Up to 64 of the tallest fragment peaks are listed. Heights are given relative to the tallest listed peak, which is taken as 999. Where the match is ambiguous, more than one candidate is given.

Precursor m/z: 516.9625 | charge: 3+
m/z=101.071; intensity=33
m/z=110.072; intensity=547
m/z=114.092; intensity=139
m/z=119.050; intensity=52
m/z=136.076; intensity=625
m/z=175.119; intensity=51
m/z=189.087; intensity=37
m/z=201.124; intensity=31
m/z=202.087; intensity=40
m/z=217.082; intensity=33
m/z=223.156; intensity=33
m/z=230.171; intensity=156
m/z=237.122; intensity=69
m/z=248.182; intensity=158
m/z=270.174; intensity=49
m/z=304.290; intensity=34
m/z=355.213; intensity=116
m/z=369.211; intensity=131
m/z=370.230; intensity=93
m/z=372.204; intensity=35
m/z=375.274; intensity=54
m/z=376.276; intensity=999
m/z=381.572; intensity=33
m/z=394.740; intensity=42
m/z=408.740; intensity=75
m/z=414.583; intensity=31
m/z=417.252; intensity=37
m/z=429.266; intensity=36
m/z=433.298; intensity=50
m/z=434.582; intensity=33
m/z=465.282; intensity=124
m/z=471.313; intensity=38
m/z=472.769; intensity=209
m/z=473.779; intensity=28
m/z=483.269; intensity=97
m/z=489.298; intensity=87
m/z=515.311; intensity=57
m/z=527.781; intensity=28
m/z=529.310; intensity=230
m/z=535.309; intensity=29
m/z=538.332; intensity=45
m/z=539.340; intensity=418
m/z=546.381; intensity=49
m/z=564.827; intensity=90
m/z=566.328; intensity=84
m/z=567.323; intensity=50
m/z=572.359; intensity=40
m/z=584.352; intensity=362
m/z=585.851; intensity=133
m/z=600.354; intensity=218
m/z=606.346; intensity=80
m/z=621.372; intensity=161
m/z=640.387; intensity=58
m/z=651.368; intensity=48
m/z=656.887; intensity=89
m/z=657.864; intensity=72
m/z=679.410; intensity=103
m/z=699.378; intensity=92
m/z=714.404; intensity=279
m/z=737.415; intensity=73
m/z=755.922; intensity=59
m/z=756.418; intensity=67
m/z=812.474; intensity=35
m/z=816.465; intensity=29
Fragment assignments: 110.07: immonium H, 584.35: y5, 600.35: b3, 230.17: intact tag, 369.21: b4²⁺, 483.27: b6²⁺, 699.38: y6, 737.42: b4, 175.12: y1, 572.36: a3, 471.31: b2, 101.07: immonium Q
Match: (tmt)-LQEHLDPALQR
Confidence: almost certain, 99%
Modified residues: a TMT 6/10/11-plex tag on the N-terminus; Elemental formula: C65[13C]4H114N19[15N]O20; Calculated monoisotopic mass: 1547.8623 Da; Error: +2.2 ppm; Share of listed intensity explained: 24%; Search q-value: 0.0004; Protein: Polynucleotide kinase 3'-phosphatase (Pnkp, A0A0G2JUH4); Order taken from the database: L1-Q2, P7-Q10

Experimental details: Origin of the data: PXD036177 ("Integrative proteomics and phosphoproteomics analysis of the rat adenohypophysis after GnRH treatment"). Species of origin: Rattus norvegicus. Proteolysis was carried out with trypsin. Tandem mass spectra were obtained on Q Exactive HF by means of HCD fragmentation.